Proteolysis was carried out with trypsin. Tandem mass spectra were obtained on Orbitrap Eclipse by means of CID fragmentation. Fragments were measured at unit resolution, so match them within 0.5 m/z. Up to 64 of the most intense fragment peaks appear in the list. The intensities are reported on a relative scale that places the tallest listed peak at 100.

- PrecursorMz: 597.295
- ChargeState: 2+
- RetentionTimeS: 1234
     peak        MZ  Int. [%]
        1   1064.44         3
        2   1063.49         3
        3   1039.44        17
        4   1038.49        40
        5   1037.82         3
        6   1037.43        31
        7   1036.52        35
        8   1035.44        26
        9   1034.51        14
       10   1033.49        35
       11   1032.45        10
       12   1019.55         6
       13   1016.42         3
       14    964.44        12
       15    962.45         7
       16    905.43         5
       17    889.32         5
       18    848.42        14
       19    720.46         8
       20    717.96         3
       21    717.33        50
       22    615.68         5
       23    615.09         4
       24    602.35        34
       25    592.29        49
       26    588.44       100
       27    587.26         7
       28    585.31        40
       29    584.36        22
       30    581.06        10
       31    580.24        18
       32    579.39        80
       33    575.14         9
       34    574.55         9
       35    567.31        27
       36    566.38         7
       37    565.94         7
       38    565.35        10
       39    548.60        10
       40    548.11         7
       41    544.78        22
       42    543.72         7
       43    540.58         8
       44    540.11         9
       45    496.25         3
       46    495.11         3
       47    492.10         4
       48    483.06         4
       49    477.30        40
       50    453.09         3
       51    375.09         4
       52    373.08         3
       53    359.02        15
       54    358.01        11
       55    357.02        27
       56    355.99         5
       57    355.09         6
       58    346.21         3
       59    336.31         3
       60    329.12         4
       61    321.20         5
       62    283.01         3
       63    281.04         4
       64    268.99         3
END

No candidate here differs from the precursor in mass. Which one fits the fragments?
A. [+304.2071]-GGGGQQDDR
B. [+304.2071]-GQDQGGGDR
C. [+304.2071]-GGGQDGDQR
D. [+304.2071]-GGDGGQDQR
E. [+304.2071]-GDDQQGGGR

Choice E, [+304.2071]-GDDQQGGGR. Count the b and y ions that match: 2 for A, 1 for B, 2 for C, 1 for D and 11 for E.

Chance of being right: 0.99
Fragment ions: y4 346.21; y6 +QQ 602.35; y7 +D 717.33; b2 +[+304.2071]-GD 477.30; b3 +D 592.29; b4 +Q 720.46; b5 +Q 848.42; b6 +G 905.43; b7 +G 962.45; b8 +G 1019.55; y4-NH3 329.12; y6-NH3 585.31; precursor-H2O^2 588.44